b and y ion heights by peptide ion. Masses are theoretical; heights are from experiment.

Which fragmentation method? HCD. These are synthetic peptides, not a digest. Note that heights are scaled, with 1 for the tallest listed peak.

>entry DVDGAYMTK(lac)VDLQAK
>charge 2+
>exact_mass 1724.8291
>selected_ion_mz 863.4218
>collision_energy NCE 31
#peak_mz | Int. | ion
147.113 | 0.956 | y1
215.103 | 0.586 | b2
218.150 | 0.295 | y2
330.130 | 0.136 | b3
346.208 | 0.206 | y3
387.151 | 0.558 | b4
458.188 | 0.669 | b5
459.293 | 0.488 | y4
487.779 | 0.100 | y8(2+)
574.320 | 0.770 | y5
621.251 | 0.174 | b6
673.388 | 0.386 | y6
752.292 | 0.055 | b7
873.504 | 0.560 | y7
974.552 | 0.664 | y8
1105.592 | 1.000 | y9
1268.656 | 0.504 | y10
1339.693 | 0.080 | y11
1396.714 | 0.157 | y12
1508.694 | 0.049 | b13
1511.741 | 0.018 | y13
1579.731 | 0.056 | b14

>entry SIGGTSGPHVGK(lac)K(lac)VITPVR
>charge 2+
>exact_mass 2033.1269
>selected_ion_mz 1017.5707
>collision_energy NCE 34
#peak_mz | Int. | ion
175.119 | 0.280 | y1
201.123 | 0.054 | b2
258.145 | 0.057 | b3
371.240 | 0.307 | y3
472.288 | 0.171 | y4
585.372 | 0.149 | y5
684.440 | 0.123 | y6
737.941 | 0.161 | y12(2+)
766.451 | 0.087 | y13(2+)
794.379 | 0.323 | b9
809.967 | 0.119 | y14(2+)
884.556 | 0.128 | y7
893.448 | 0.270 | b10
917.513 | 0.273 | y17(2+)
1084.672 | 0.082 | y8
1141.694 | 1.000 | y9
1150.585 | 0.098 | b12
1240.762 | 0.354 | y10
1449.770 | 0.088 | b14
1474.874 | 0.164 | y12
1531.896 | 0.085 | y13

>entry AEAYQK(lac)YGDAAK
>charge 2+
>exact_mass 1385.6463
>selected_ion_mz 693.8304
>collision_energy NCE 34
#peak_mz | Int. | ion
147.113 | 0.425 | y1
201.087 | 1.000 | b2
218.150 | 0.118 | y2
272.124 | 0.532 | b3
289.187 | 0.282 | y3
404.214 | 0.092 | y4
435.187 | 0.075 | b4
461.235 | 0.394 | y5
476.740 | 0.056 | y8(2+)
558.272 | 0.055 | y9(2+)
624.299 | 0.798 | y6
824.415 | 0.805 | y7
952.473 | 0.378 | y8
1115.537 | 0.302 | y9
1186.574 | 0.387 | y10

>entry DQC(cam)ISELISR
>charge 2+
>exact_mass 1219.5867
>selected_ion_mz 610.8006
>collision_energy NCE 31
#peak_mz | Int. | ion
175.119 | 0.158 | y1
244.093 | 1.000 | b2
262.151 | 0.050 | y2
375.235 | 0.023 | y3
404.123 | 0.067 | b3
409.243 | 0.005 | y7(2+)
488.319 | 0.018 | y4
489.258 | 0.005 | y8(2+)
604.240 | 0.004 | b5
617.362 | 0.024 | y5
704.394 | 0.135 | y6
817.478 | 0.053 | y7
1046.482 | 0.003 | b9

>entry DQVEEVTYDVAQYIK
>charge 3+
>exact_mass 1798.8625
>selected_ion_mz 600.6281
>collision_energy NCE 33
#peak_mz | Int. | ion
147.113 | 0.154 | y1
244.093 | 0.755 | b2
260.197 | 0.098 | y2
343.161 | 0.243 | b3
423.260 | 0.147 | y3
472.204 | 0.146 | b4
551.319 | 0.098 | y4
600.319 | 1.000 | y10(2+)
601.246 | 0.214 | b5
622.356 | 0.409 | y5
700.315 | 0.107 | b6
721.424 | 0.267 | y6
801.362 | 0.091 | b7
836.451 | 0.467 | y7
999.515 | 0.200 | y8
1100.562 | 0.088 | y9